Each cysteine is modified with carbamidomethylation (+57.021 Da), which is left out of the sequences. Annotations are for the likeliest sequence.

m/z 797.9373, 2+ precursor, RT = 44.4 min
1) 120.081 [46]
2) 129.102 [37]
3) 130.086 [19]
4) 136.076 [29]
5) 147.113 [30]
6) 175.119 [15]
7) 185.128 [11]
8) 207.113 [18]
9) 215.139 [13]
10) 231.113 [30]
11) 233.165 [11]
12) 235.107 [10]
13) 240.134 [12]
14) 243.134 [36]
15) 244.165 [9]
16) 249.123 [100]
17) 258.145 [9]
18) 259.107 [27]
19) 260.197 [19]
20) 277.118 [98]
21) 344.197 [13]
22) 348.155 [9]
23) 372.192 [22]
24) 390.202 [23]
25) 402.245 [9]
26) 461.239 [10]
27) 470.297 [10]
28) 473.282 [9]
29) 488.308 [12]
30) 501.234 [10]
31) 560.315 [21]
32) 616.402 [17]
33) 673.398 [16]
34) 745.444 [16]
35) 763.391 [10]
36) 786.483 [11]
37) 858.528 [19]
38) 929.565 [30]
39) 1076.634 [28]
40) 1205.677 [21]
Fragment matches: y1 +K at 147.113; y2 +L at 260.197; y4 +EV at 488.308; y5 +K at 616.402; y6 +E at 745.444; y7 +L at 858.528; y8 +A at 929.565; y9 +F at 1076.634; y10 +E at 1205.677; b2 +EF at 277.118; b3 +I at 390.202; y1-H2O at 129.102; y1-NH3 at 130.086; y4-H2O at 470.297; b2-H2O at 259.107; b3-H2O at 372.192; b4-H2O at 501.234; a2 at 249.123; int AL at 185.128; int IE-CO at 215.139; int EK-H2O at 240.134; int IE at 243.134; int EK at 258.145; int EFA at 348.155; int IEFA at 461.239; Imm-F at 120.081
Candidate: EFIEFALEKEVLK 0.99
Monoisotopic mass: 1593.8654 Da
Precursor mass error: -3.4 ppm
Intensity explained: 76%
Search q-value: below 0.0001
Source protein: Orotate phosphoribosyltransferase (pyrE, B6EPQ7)
Taxon: Aliivibrio salmonicida

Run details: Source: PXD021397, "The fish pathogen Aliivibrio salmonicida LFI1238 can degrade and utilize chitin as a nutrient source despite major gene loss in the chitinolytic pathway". The sample analysed here came from Aliivibrio salmonicida LFI1238. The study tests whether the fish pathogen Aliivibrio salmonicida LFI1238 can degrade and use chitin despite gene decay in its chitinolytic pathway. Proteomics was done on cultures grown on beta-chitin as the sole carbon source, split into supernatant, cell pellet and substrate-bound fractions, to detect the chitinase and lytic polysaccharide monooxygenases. Experimental condition: strain: LFI1238; medium: minimal medium with 1% beta-chitin as sole carbon source; time: mid-exponential phase. Proteins were proteolysed with trypsin. For these measurements the instrument was Q Exactive and fragmentation was done by HCD.